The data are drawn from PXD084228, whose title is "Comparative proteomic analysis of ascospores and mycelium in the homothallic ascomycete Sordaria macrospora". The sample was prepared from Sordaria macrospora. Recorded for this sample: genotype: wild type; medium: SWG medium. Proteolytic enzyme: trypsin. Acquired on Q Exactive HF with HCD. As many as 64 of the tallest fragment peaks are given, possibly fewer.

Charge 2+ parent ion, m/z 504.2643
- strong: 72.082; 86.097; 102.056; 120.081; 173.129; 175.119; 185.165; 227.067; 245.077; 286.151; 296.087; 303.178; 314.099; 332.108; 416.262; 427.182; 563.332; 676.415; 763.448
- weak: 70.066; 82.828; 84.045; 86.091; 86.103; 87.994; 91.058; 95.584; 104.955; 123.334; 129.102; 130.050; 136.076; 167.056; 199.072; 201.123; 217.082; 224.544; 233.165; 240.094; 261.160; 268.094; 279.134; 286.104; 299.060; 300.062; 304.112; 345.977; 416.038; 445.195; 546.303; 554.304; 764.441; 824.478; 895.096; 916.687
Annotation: 563.332 is y4 | 86.097 is imm. L/I | 314.099 is b3-H2O | 416.262 is y3 | 245.077 is b2 | 175.119 is y1 | 332.108 is b3 | 102.056 is imm. E | 227.067 is b2-H2O | 303.178 is y2 | 676.415 is y5 | 763.448 is y6 | 120.081 is imm. F | 286.151 is y2-NH3 | 427.182 is b4-H2O | 173.129 is int. SL-CO | 84.045 is imm. E-H2O | 304.112 is a3 | 546.303 is y4-NH3 | 233.165 is int. LF-CO | 217.082 is a2 | 261.160 is int. LF | 201.123 is int. SL | 445.195 is b4
Top hit: [+27.9949]-SESLFLQR
Match probability: 0.90
Alternative assignments: n/a
Formula: C44H70N12O15; Precursor mass error: +5.6 ppm; Bond coverage: 6 of 7; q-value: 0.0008; Species: Sordaria macrospora; Order not fixed by the main ion series: S1-E2